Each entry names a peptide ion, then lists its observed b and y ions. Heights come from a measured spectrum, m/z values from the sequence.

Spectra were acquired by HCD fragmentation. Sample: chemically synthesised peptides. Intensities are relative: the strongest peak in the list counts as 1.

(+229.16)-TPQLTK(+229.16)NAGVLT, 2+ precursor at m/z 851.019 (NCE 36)
233.150 0.04 y2
331.218 0.99 b1
332.218 0.06 y3
556.329 0.17 b3
564.363 0.13 b6 2+
573.358 0.04 y9 2+
621.385 0.28 b7 2+
656.903 0.28 b8 2+
669.413 0.13 b4
685.414 1.00 b9 2+
685.914 0.38 y11 2+
734.948 0.70 b10 2+
770.461 0.09 b5
791.490 0.37 b11 2+
931.577 0.10 y7
1032.625 0.11 y8
1127.719 0.03 b6
1145.709 0.08 y9
1241.762 0.02 b7
1273.768 0.03 y10
1312.799 0.04 b8
1369.820 0.04 b9
1370.820 0.40 y11

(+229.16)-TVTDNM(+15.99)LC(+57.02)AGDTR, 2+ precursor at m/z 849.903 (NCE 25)
175.119 0.03 y1
276.167 1.00 y2
331.218 0.09 b1
430.286 0.09 b2
531.334 0.03 b3
646.361 0.31 b4
760.404 0.03 b5
1020.523 0.06 b7
1053.445 0.22 y9
1251.591 0.03 b9
1269.520 0.06 y11
1368.588 0.03 y12
1423.640 0.44 b11

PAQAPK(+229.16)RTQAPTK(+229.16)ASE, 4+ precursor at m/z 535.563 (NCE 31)
148.060 0.17 y1
169.097 0.16 b2
235.092 0.16 y2
297.156 0.10 b3
368.193 0.05 b4
403.242 0.03 b9 3+
426.921 0.10 b10 3+
431.248 0.07 y6 2+
591.353 0.38 y12 3+
604.359 0.06 b9 2+
612.040 0.32 b13 3+
615.032 0.31 y13 3+
635.719 0.35 b14 3+
639.878 0.12 b10 2+
657.718 1.00 y14 3+
663.387 0.05 y4
664.730 0.18 b15 3+
681.397 0.74 y15 3+
861.488 0.05 y6

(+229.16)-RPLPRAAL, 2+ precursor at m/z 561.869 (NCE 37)
132.102 0.04 y1
203.139 0.06 y2
274.176 0.01 y3
347.234 0.01 b4 2+
369.237 0.10 y7 2+
386.271 0.58 b1
425.285 0.36 b5 2+
430.277 0.02 y4
460.803 0.09 b6 2+
496.322 0.15 b7 2+
527.330 0.07 y5
596.408 0.05 b3
640.414 0.02 y6
693.461 0.02 b4
737.467 1.00 y7

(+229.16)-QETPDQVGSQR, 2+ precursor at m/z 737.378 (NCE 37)
175.119 0.34 y1
303.178 0.06 y2
358.229 0.43 b1
390.210 0.04 y3
447.231 0.12 y4
487.271 0.52 b2
546.299 0.09 y5
588.319 0.60 b3
674.358 1.00 y6
789.385 0.05 y7
800.399 0.71 b5
886.438 0.45 y8
928.457 0.34 b6
987.485 0.31 y9
1027.526 0.14 b7
1084.547 0.08 b8
1116.528 0.27 y10
1171.579 0.06 b9

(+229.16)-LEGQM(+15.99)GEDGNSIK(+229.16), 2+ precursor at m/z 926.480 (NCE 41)
343.254 0.66 b1
376.276 1.00 y1
472.297 0.64 b2
489.360 0.27 y2
529.318 0.37 b3
576.392 0.27 y3
657.377 0.49 b4
690.435 0.09 y4
747.456 0.72 y5
862.483 0.21 y6
991.526 0.06 y7
1048.547 0.16 y8

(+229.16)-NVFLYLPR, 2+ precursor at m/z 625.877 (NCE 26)
175.119 0.22 y1
272.172 0.24 y2
344.213 0.33 b1
385.256 0.14 y3
443.282 0.36 b2
548.319 0.12 y4
590.350 0.20 b3
661.403 0.19 y5
703.434 0.39 b4
808.472 0.43 y6
866.497 0.65 b5
907.540 0.33 y7
979.581 1.00 b6
1076.634 0.09 b7

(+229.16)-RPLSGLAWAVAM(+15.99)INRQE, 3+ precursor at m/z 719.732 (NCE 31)
148.060 0.01 y1
276.119 0.03 y2
370.734 0.02 b5 2+
386.271 0.02 b1
403.695 0.02 y6 2+
427.276 0.08 b6 2+
432.220 0.05 y3
439.213 0.03 y7 2+
462.795 0.25 b7 2+
488.748 0.03 y8 2+
546.263 0.14 y4
555.835 0.47 b8 2+
591.353 1.00 b9 2+
617.306 0.03 y10 2+
640.887 0.64 b10 2+
659.347 0.16 y5
676.406 0.37 b11 2+
749.924 0.16 b12 2+
806.383 0.12 y6
853.546 0.03 b6
863.487 0.02 b14 2+
877.420 0.29 y7
924.583 0.15 b7
941.538 0.03 b15 2+
976.488 0.14 y8
1047.525 0.09 y9
1110.662 0.03 b8
1181.699 0.06 b9
1233.604 0.02 y10
1280.768 0.02 b10